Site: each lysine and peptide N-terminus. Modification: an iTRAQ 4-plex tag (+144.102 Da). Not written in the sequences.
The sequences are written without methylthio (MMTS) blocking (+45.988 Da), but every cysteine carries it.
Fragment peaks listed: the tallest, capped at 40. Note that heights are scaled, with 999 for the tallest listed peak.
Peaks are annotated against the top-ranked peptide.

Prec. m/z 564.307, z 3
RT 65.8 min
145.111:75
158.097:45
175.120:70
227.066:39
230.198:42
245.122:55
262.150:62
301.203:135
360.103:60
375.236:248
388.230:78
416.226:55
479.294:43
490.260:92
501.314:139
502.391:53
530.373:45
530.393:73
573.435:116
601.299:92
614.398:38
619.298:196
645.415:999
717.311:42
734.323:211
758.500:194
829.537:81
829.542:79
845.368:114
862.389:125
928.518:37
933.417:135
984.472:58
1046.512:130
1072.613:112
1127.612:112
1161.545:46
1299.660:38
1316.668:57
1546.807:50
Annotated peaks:
  175.120 y1 +R
  262.150 y2 +S
  375.236 y3 +L
  490.260 y4 +D
  619.298 y5 +E
  734.323 y6 +D
  862.389 y7 +Q
  933.417 y8 +A
  1046.512 y9 +L
  1161.545 y10 +D
  530.393 b2 +LK
  645.415 b3 +D
  758.500 b4 +L
  829.537 b5 +A
  479.294 b6(2+) +Q
  1072.613 b7 +D
  1316.668 b9 +ED
  245.122 y2-NH3
  601.299 y5-H2O
  717.311 y6-NH3
  845.368 y7-NH3
  1299.660 b9-NH3
  230.198 a1
  502.391 a2
  360.103 int(DED)
  388.230 int(KD)
  501.314 int(KDL)
Sequence: LKDLAQDEDLSR
Match probability: 0.99
PTMs: only the fixed ones
Backbone bonds with an ion: 10 of 11
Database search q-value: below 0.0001
Protein: ATP-dependent protease ATPase subunit HslU (hslU, B5ENS6)

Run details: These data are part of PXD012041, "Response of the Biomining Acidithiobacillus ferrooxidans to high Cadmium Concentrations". The sample was sourced from Acidithiobacillus ferrooxidans ATCC 53993. Sample details: strain: ATCC 53993; material: cells; itraq mix: control (114), adapted to 100 mM CdSO4 (115), 60 min shock in 75 mM CdSO4 (116). The protease used was trypsin. The mass spectrometer was TripleTOF 5600.